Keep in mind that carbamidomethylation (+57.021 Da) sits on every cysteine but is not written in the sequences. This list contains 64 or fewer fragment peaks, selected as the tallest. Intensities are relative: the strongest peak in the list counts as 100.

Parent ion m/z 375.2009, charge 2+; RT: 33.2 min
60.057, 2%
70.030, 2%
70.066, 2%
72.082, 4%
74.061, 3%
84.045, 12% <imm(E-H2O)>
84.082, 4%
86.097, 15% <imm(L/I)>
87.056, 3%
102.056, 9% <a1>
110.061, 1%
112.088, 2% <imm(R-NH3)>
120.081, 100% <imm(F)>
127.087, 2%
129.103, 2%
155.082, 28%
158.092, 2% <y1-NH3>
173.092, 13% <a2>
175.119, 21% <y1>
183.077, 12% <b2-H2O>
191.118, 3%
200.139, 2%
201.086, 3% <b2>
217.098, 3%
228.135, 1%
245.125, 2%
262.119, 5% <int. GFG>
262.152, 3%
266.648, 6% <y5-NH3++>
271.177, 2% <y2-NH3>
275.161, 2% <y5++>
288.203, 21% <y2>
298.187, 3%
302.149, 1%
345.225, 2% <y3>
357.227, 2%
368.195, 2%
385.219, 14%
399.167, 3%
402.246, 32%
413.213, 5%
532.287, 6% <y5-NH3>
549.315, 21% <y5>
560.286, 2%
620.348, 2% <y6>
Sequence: EAGFGIR
Reliability: 75%
Alternative assignments: another sequence or form (25%)

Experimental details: Source organism: Paracoccus denitrificans PD1222. Sample conditions: strain: PD1222; material: cells; time: mid-exponential phase; extract: SDS lysate, tryptic peptides (SP3). Proteins were digested with trypsin. Instrument: Q Exactive.